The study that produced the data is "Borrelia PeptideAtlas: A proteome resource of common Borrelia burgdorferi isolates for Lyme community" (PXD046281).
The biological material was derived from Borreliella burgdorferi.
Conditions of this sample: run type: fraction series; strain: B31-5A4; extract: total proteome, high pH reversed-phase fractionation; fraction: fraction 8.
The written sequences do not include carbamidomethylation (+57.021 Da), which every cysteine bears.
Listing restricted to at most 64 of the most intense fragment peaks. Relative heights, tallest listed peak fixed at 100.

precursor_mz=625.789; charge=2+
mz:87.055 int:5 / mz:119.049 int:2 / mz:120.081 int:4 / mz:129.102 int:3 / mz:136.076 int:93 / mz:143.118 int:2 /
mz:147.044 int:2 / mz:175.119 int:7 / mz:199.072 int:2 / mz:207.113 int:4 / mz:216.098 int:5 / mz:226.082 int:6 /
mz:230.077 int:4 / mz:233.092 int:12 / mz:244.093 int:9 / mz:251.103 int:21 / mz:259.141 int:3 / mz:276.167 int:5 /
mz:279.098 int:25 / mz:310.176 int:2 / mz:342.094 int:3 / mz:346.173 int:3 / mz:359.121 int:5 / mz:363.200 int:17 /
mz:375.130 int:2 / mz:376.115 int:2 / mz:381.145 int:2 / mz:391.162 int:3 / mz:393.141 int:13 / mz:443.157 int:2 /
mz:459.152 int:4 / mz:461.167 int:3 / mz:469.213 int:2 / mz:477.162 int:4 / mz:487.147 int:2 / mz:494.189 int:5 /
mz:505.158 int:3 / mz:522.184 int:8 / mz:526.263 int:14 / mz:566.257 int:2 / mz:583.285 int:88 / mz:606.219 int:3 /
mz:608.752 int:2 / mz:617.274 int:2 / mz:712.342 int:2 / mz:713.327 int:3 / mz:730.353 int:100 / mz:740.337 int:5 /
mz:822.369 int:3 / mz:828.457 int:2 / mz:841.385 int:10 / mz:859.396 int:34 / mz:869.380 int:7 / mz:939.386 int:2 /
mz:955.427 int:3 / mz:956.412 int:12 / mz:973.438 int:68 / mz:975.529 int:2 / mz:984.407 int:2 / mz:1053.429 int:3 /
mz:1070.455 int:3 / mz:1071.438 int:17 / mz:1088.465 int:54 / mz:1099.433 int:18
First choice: YN[Deamidated]NKLIY[Phospho]KN
Estimated confidence: leaning, 80%
Runners-up: YNN[Deamidated]KLIY[Phospho]KN (doubtful, 5%)
What each peak is (top candidate): 87.055 (imm N), 136.076 (imm Y), 230.077 (internal N[Deamidated]N), 251.103 (a2), 279.098 (b2), 375.130 (b3-H2O), 376.115 (b3-NH3), 393.141 (b3), 487.147 (y3-NH3), 617.274 (y4), 713.327 (y5-NH3), 730.353 (y5), 955.427 (y7-NH3), 973.438 (b7-NH3), 1070.455 (y8-NH3)